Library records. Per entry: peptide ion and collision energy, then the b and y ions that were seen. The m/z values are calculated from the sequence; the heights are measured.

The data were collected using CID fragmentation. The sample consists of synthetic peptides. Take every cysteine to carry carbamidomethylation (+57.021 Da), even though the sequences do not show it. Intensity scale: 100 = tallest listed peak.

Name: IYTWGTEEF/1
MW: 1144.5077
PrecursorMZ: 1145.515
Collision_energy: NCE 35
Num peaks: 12
378.202 2 b3
424.171 5 y3
525.219 1 y4
564.282 8 b4
582.241 8 y5
621.303 6 b5
722.351 6 b6
768.320 57 y6
851.393 52 b7
869.368 55 y7
980.436 100 b8
1032.431 4 y8

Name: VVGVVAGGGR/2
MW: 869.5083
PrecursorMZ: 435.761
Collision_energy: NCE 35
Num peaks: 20
175.119 14 y1
199.144 33 b2
232.140 2 y2
256.166 12 b3
258.648 3 y6++
289.162 11 y3
336.693 3 y8++
346.183 42 y4
355.234 56 b4
386.227 6 y9++
417.220 68 y5
454.302 23 b5
516.289 98 y6
525.340 33 b6
582.361 7 b7
615.357 4 y7
639.382 2 b8
672.379 100 y8
696.404 2 b9
771.447 2 y9

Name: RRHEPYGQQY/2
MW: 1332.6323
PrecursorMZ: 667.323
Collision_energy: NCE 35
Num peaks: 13
310.140 13 y2
313.210 13 b2
420.217 11 b6++
448.728 11 b7++
450.268 51 b3
512.757 49 b8++
576.786 96 b9++
579.311 38 b4
589.273 6 y9++
658.283 64 y5
755.336 100 y6
1021.437 40 y8
1177.538 6 y9

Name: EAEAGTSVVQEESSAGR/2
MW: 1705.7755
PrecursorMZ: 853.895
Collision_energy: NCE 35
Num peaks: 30
303.178 4 y3
330.130 1 b3
390.210 11 y4
401.167 1 b4
458.188 2 b5
477.242 23 y5
559.236 5 b6
606.284 22 y6
646.268 5 b7
653.815 3 y13++
689.334 18 y14++
735.327 35 y7
745.336 19 b8
753.855 10 y15++
789.374 1 y16++
844.405 42 b9
863.385 48 y8
962.454 100 y9
972.463 8 b10
1061.522 25 y10
1101.506 7 b11
1148.554 39 y11
1230.548 11 b12
1249.602 12 y12
1306.623 23 y13
1317.580 6 b13
1377.661 10 y14
1404.613 3 b14
1475.650 7 b15
1532.671 2 b16

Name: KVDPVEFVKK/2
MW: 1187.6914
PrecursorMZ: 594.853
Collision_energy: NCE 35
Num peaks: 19
228.171 4 b2
275.208 4 y2
325.697 9 y5++
343.198 47 b3
374.276 2 y3
423.758 10 y7++
481.271 7 y8++
521.345 11 y4
530.805 21 y9++
539.319 3 b5
650.387 4 y5
668.361 8 b6
749.456 2 y6
815.430 6 b7
846.508 100 y7
914.498 23 b8
961.535 36 y8
1042.593 25 b9
1060.604 25 y9

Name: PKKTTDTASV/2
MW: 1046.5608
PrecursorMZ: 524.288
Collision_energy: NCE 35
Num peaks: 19
205.118 22 y2
226.155 16 b2
276.155 2 y3
354.250 5 b3
377.203 11 y4
386.714 5 b7++
422.232 42 b8++
455.298 8 b4
465.748 100 b9++
475.761 9 y9++
556.345 5 b5
593.278 3 y6
671.372 22 b6
694.325 3 y7
772.420 8 b7
822.420 25 y8
843.457 28 b8
930.489 2 b9
950.515 2 y9

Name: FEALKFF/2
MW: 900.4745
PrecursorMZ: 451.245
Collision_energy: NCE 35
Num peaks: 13
166.086 6 y1
277.118 55 b2
277.670 7 y4++
313.155 7 y2
348.155 11 b3
368.705 2 b6++
441.250 7 y3
461.239 3 b4
554.334 12 y4
589.334 2 b5
625.371 100 y5
736.403 9 b6
754.413 5 y6

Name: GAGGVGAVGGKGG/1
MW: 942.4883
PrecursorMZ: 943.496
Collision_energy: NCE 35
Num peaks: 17
318.177 5 y4
342.177 20 b5
375.199 16 y5
399.199 4 b6
470.236 25 b7
474.267 31 y6
545.304 13 y7
569.304 31 b8
602.326 55 y8
626.326 20 b9
683.347 31 b10
701.394 15 y9
758.416 29 y10
811.442 100 b11
815.437 82 y11
868.464 80 b12
886.474 9 y12

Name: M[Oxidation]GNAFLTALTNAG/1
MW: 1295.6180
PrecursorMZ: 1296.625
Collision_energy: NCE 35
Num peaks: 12
647.336 4 y7
650.297 4 b6
751.344 5 b7
760.420 7 y8
822.381 9 b8
907.488 6 y9
935.466 20 b9
978.525 2 y10
1036.513 19 b10
1092.568 2 y11
1150.556 19 b11
1221.593 100 b12

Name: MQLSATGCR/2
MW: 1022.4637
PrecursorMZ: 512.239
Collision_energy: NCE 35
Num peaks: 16
175.119 1 y1
260.106 46 b2
335.150 2 y2
373.190 25 b3
382.690 3 y7++
392.171 12 y3
446.719 9 y8++
460.222 7 b4
493.219 22 y4
531.260 4 b5
564.256 17 y5
632.307 4 b6
651.288 60 y6
764.372 100 y7
849.359 1 b8
892.431 4 y8

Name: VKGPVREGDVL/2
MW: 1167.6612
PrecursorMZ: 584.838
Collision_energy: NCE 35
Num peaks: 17
228.171 10 b2
231.170 2 y2
285.192 1 b3
383.732 1 b7++
469.756 32 b9++
471.256 2 y9++
481.313 1 b5
519.291 49 b10++
535.304 32 y10++
637.414 3 b6
688.362 4 y6
766.457 3 b7
823.478 1 b8
884.484 11 y8
938.505 7 b9
941.505 100 y9
1037.574 2 b10

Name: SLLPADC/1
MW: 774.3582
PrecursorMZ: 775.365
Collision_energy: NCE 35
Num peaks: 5
294.075 9 y2
462.165 100 y4
482.297 2 b5
575.249 10 y5
597.324 6 b6

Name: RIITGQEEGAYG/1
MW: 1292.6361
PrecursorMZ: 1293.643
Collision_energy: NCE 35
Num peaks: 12
484.324 3 b4
541.346 9 b5
625.246 2 y6
669.404 10 b6
753.305 21 y7
798.447 68 b7
911.374 3 y9
927.489 100 b8
984.511 10 b9
1024.458 1 y10
1055.548 10 b10
1218.611 25 b11